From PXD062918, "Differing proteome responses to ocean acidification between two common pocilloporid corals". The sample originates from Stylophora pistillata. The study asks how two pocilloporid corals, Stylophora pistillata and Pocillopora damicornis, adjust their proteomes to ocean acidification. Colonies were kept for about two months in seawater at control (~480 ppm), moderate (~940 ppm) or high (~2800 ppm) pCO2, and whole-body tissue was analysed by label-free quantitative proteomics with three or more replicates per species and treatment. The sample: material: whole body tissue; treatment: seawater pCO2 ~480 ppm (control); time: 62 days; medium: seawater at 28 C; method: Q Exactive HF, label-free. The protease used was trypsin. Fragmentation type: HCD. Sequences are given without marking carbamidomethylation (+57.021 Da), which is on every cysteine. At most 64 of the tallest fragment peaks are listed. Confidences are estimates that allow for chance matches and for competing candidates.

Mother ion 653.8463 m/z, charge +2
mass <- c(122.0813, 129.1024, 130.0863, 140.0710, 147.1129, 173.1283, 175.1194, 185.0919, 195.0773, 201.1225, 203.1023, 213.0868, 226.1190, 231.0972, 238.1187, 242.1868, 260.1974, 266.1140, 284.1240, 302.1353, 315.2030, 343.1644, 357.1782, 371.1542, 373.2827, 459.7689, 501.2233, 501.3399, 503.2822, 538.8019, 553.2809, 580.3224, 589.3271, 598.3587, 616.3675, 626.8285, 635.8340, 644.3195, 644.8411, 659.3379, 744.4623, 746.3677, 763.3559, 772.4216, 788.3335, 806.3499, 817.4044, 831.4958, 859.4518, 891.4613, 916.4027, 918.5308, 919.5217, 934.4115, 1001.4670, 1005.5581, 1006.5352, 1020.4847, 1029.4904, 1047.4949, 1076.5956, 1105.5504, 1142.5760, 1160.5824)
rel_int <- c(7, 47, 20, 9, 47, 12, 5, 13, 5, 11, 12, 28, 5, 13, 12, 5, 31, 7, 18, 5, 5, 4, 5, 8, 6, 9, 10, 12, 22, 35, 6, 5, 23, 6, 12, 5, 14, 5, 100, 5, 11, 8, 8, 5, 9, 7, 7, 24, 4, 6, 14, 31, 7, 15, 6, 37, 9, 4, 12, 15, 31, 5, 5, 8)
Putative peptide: ETASSSKDQILK [99%]
Mods: none
Molecular formula: C54H95N15O22
Precursor mass error: +0.3 ppm
Intensity explained: 76%
Cleavages seen: 11 of 11
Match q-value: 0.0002
Taxon: Stylophora pistillata
Precursor neutral mass: 1305.678 Da
Identified fragments:
  129.1024 y1-H2O
  130.0863 y1-NH3
  147.1129 y1
  203.1023 a2
  213.0868 b2-H2O
  231.0972 b2
  242.1868 y2-H2O
  260.1974 y2
  284.1240 b3-H2O
  302.1353 b3
  357.1782 int(DQI)
  371.1542 b4-H2O
  373.2827 y3
  459.7689 y8²⁺
  501.3399 y4
  503.2822 y9²⁺
  538.8019 y10²⁺
  580.3224 y11-H2O²⁺
  589.3271 y11²⁺
  598.3587 y5-H2O
  616.3675 y5
  644.8411 precursor-H2O²⁺
  744.4623 y6
  806.3499 b8
  831.4958 y7
  916.4027 b9-H2O
  918.5308 y8
  934.4115 b9
  1005.5581 y9
  1029.4904 b10-H2O
  1047.4949 b10
  1076.5956 y10
  1142.5760 b11-H2O
  1160.5824 b11